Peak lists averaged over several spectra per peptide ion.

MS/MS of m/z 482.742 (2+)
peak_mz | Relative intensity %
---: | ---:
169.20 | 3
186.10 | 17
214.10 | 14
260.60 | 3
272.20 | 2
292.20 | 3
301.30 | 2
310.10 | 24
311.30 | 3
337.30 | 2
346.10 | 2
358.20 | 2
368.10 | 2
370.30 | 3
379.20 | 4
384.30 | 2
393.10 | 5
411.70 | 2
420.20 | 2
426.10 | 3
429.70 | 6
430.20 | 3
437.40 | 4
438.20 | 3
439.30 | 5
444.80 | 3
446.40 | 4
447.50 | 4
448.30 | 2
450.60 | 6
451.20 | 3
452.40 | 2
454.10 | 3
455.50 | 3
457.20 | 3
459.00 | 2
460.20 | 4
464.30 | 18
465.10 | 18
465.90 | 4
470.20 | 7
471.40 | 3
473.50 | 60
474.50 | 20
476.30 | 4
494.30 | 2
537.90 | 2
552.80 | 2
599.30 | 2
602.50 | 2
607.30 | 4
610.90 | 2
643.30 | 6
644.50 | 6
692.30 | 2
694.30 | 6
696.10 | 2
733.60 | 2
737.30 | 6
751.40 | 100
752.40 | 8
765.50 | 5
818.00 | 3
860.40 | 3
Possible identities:
* NVGSLM[Oxidation]AEK (99%)
Mods: oxidation on M6
Calculated mass: 963.4695 Da
Share of listed intensity explained: 47%
Backbone bonds with an ion: 4 of 8
Organism: Schizosaccharomyces pombe
Residues whose order the peaks leave open: N1-V2, M6-K9
What each peak is: 186.10 a2; 214.10 b2; 358.20 b4; 473.50 precursor-H2O++; 476.30 y4-H2O; 494.30 y4; 607.30 y5; 694.30 y6; 751.40 y7; 752.40 y7 13C

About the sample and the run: The sample was obtained from Schizosaccharomyces pombe. The method of fragmentation was CID. MS2 resolution: low (0.5 m/z tolerance).